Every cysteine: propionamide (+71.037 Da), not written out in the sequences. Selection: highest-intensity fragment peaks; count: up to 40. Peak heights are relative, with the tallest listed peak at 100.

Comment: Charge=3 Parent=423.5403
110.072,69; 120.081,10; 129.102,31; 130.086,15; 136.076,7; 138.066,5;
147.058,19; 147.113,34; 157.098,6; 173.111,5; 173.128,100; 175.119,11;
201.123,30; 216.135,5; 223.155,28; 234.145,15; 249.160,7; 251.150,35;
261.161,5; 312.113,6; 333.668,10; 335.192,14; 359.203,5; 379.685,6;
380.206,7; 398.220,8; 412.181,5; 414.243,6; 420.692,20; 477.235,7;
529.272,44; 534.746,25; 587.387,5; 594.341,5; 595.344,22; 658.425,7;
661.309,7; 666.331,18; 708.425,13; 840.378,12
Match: SLDICHPQER 0.99
Modified residues: only the fixed ones
Monoisotopic mass: 1267.5979 Da
Mass error: +0.9 ppm
Share of listed intensity explained: 52%
Bond coverage: 6 of 9
Organism: Bos taurus
Observed mass: 1267.599 Da
Residues whose order the peaks leave open: S1-L2, P7-E9
Ion assignments: 175.12: y1 | 529.27: y4 | 666.33: y5 | 333.67: y5²⁺ | 840.38: y6 | 420.69: y6²⁺ | 477.24: y7²⁺ | 534.75: y8²⁺ | 201.12: b2 | 412.18: y6-NH3²⁺ | 173.13: a2 | 312.11: CH internal | 110.07: imm. H

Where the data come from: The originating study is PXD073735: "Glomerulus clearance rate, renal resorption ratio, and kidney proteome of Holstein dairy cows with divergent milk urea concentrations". The material is from Bos taurus. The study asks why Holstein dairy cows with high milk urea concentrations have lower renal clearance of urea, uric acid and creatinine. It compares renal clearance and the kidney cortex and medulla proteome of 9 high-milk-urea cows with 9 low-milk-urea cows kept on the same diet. Sample conditions: strain: German Holstein; material: kidney cortex and medulla; medium: total mixed ration, 15% crude protein. Digestion enzyme: trypsin. The instrument in this experiment was Q Exactive HF.